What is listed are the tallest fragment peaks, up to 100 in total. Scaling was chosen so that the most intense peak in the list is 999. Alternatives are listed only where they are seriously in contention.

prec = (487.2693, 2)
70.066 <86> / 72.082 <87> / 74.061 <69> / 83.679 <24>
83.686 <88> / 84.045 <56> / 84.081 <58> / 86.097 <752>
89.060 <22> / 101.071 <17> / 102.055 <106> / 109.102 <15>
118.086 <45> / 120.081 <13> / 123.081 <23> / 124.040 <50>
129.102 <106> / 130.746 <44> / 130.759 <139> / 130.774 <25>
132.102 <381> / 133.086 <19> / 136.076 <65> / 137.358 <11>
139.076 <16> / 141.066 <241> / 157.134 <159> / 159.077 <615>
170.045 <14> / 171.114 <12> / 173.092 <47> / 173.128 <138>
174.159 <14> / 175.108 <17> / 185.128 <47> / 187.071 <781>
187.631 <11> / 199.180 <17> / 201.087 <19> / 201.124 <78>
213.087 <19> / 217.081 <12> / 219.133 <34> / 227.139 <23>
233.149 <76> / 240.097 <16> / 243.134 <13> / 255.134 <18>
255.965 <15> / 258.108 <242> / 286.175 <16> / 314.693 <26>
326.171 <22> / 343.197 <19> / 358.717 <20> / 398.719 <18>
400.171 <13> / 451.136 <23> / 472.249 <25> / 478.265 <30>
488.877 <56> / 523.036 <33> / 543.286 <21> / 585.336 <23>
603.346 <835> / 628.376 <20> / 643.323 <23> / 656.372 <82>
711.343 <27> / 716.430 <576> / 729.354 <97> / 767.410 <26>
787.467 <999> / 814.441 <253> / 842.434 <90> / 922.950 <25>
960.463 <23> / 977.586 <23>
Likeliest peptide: GEAIDRSLL [secure]
Elemental formula: C41H72N12O15; Monoisotopic mass: 972.5240 Da; Precursor error: +0.0 ppm; Explained intensity: 76%; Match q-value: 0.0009; Protein: Cullin-4B (CUL4B, Q13620); Taxon: Homo sapiens; Precursor neutral mass: 972.524 Da; Order not fixed by the main ion series: G1-E2, D5-S7
Peak identities: 84.05 (imm E-H2O), 86.10 (imm L/I), 102.06 (imm E), 132.10 (y1), 157.13 (int AI-CO), 159.08 (a2), 173.09 (int EA-CO), 173.13 (int SL-CO), 185.13 (int AI), 187.07 (b2), 201.09 (int EA), 201.12 (int SL), 240.10 (b3-H2O), 258.11 (b3), 358.72 (y6 2+), 472.25 (int IDRS), 478.27 (parent-H2O 2+), 585.34 (y5-H2O), 603.35 (y5), 711.34 (b7-H2O), 716.43 (y6), 729.35 (b7), 787.47 (y7), 814.44 (a8), 842.43 (b8)

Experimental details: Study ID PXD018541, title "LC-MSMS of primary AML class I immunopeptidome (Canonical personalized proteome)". Species: Homo sapiens. Sample details: material: leukemic blasts; clinical group: acute myeloid leukemia; extract: MHC class I peptides. The peptides under study were measured in the absence of a protease digestion step. Acquisition was done on Q Exactive HF.